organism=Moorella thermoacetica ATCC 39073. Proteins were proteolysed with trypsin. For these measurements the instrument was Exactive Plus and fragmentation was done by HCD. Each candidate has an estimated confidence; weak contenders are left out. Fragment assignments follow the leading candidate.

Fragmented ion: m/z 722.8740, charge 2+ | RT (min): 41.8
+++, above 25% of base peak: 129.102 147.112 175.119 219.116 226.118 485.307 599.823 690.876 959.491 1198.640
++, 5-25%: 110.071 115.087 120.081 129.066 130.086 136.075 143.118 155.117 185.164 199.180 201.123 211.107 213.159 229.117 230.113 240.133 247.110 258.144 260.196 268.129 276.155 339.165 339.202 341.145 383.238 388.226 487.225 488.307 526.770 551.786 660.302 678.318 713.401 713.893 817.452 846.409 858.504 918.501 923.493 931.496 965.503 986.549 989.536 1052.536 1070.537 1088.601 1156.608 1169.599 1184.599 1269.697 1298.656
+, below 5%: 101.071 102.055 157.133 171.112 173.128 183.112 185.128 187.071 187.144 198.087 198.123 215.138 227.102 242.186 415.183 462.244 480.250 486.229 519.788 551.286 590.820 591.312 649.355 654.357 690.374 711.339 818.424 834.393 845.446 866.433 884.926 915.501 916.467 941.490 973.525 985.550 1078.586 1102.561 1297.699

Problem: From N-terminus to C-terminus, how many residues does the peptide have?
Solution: Peptide length = 12 residues.

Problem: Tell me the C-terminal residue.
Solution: Lysine, K.

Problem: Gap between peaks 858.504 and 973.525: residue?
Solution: Gap of 115.021 observed, consistent with residue mass 115.027 for aspartate (D).

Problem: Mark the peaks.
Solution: Q immonium at 101.071, E immonium at 102.055, y1-H2O at 129.102, y1-NH3 at 130.086, y1 at 147.112, b2-CH4SO at 183.112, a2 at 219.116, b2 at 247.110, y2-H2O at 258.144, y2 at 276.155, internal-PQD at 341.145, internal-DVRD at 486.229, y4 at 488.307, y10-H2O^2 at 590.820, y10-NH3^2 at 591.312, y10^2 at 599.823, y11^2 at 649.355, parent-CH4SO^2 at 690.876, internal-PQDVRD at 711.339, y7 at 858.504, y8 at 973.525, b9 at 1070.537, b10 at 1169.599, y10 at 1198.640, y11 at 1297.699

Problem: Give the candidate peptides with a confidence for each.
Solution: M(ox)VPQDVRDLVEK
Confidence in the match: near certain
Next best: nothing close